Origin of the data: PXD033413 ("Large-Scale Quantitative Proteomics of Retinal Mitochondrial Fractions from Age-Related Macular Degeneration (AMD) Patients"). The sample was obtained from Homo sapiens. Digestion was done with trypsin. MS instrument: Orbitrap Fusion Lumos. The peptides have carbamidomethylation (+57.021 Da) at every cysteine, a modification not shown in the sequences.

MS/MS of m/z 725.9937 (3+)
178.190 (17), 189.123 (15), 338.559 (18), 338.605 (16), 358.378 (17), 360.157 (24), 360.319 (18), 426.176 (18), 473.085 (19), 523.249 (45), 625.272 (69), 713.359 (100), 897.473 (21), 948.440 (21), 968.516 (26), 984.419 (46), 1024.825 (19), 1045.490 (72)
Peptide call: SNSHAQPFDFPDDNQNSKK (90%)
Mods: none | Chemical formula: C92H134N28O34 | Theoretical neutral mass: 2174.9617 Da | Error: -1.1 ppm | Matched intensity: 51% | Backbone bonds with an ion: 5 of 18 | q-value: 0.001 | Protein: Gap junction alpha-1 protein (GJA1, P17302) | Protein's organism: Homo sapiens
What each peak is:
- y8, 948.440
- y9, 1045.490
- y9^2, 523.249
- b4, 426.176
- b6, 625.272
- b9, 984.419
- int(PFD), 360.157